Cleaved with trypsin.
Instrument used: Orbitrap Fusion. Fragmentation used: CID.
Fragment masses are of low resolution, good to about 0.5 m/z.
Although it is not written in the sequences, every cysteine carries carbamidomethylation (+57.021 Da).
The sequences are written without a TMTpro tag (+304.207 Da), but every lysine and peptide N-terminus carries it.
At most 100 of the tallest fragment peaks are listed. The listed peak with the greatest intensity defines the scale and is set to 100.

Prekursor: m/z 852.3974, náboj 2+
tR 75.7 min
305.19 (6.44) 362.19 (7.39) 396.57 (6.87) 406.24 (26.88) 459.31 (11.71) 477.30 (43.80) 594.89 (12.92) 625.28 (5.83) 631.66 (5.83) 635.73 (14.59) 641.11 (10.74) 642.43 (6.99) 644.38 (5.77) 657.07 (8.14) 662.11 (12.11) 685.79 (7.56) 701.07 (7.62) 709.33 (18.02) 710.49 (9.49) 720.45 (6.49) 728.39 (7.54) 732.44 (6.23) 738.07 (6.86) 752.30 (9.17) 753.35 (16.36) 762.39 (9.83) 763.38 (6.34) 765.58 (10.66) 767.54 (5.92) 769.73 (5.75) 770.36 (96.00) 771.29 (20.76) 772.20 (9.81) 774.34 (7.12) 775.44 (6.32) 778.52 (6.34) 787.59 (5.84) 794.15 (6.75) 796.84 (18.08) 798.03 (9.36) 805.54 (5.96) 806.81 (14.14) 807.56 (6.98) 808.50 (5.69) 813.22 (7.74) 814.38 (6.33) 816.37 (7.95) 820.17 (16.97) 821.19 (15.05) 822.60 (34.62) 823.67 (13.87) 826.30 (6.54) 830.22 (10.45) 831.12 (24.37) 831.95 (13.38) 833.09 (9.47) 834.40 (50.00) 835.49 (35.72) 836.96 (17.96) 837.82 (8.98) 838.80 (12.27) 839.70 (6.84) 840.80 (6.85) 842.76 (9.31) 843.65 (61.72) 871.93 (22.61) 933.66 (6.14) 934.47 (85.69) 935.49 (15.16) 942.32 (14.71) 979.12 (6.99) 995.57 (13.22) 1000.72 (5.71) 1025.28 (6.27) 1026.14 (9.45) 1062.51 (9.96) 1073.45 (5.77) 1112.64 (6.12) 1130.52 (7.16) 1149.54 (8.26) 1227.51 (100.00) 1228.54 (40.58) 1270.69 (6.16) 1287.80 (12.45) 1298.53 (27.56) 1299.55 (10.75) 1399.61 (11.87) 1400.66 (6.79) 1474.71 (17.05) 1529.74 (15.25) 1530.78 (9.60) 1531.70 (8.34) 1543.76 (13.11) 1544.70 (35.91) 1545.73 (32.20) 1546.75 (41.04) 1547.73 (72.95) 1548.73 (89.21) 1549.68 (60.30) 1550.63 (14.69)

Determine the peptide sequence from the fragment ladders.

For precursor m/z 852.3974 and charge 2+: neutral mass 1702.780 Da.

y ladder as read from the C-terminus, with water plus a proton (19.018) as the base:
y? 770.36: +751.34 = an unread stretch
y? 942.32: +171.96 = tentatively A + T, or D + G, order unknown
y? 1073.45: +131.13 = M
y? 1130.52: +57.07 = G
y? 1227.51: +96.99 = P
y? 1298.53: +71.02 = A
Last y ion to MH+: 405.26 = T with the terminal +304.21

b ladder, starting at 1.007 for a proton, read from the N-terminus:
b1 406.24: +405.23 = T with the terminal +304.21
b2 477.30: +71.06 = A
b? 762.39: +285.09 = tentatively E + R, or V + W, order unknown
b? 934.47: +172.08 = tentatively A + T, or D + G, order unknown
b? 1062.51: +128.04 = Q
b? 1149.54: +87.03 = S
b? 1529.74: +380.20 = an unread stretch
Step from the last b ion to MH+ less water: 156.04 = R

Reading, N- to C-terminus: TAPGM{172.08}QS{380.20}R (unresolved stretches are given as masses).

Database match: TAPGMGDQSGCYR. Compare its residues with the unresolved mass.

GD weighs 172.048, for the gap of 172.08.
GC[Carbamidomethyl]Y weighs 380.115, for the gap of 380.20.
The peptide's calculated mass is 1702.773 Da.

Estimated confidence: confident, 99%
Interpreted peaks:
| m/z | ion |
|---|---|
| 770.36 | y6 |
| 942.32 | y8 |
| 1073.45 | y9 |
| 1130.52 | y10 |
| 1227.51 | y11 |
| 1298.53 | y12 |
| 406.24 | b1 |
| 477.30 | b2 |
| 762.39 | b5 |
| 934.47 | b7 |
| 1062.51 | b8 |
| 1149.54 | b9 |
| 1529.74 | b12 |
| 625.28 | y5-NH3 |
| 752.30 | y6-H2O |
| 753.35 | y6-NH3 |
| 459.31 | b2-H2O |
| 843.65 | prec-H2O++ |
| 763.38 | b5 isotope |
| 771.29 | y6 isotope |
| 935.49 | b7 isotope |
| 1228.54 | y11 isotope |
| 1299.55 | y12 isotope |
| 1530.78 | b12 isotope |